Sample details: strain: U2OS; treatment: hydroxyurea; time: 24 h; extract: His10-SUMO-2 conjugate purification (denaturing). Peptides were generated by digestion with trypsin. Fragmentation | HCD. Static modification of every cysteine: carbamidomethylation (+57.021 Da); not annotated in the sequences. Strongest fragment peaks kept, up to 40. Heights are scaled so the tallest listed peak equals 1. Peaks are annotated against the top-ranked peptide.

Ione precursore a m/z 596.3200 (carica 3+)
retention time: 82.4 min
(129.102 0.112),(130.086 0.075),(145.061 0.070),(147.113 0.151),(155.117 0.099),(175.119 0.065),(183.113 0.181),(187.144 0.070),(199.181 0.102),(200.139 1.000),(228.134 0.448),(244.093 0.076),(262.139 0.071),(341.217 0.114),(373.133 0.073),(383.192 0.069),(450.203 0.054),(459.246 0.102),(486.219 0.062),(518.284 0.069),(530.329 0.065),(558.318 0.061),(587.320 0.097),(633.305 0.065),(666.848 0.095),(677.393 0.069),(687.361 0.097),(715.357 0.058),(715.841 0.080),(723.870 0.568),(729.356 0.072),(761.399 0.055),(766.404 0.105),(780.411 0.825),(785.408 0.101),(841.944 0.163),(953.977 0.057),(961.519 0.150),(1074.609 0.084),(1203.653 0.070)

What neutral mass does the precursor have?
In daltons, 1785.938, from (m/z − 1.00728) × 3.

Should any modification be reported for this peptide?
No, none to report.

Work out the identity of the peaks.
| m/z | ion |
|---|---|
| 147.113 | y1 |
| 518.284 | y4 |
| 633.305 | y5 |
| 761.399 | y6 |
| 961.519 | y8 |
| 1074.609 | y9 |
| 1203.653 | y10 |
| 666.848 | y11++ |
| 723.870 | y12++ |
| 780.411 | y13++ |
| 228.134 | b2 |
| 341.217 | b3 |
| 129.102 | y1-H2O |
| 130.086 | y1-NH3 |
| 715.357 | y12-NH3++ |
| 200.139 | a2 |
| 244.093 | int NE |
| 373.133 | int NEE |
| 486.219 | int INEE |

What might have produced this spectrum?
NLINEELSLKDELEK
Certainty: 99%
Other candidates: none in contention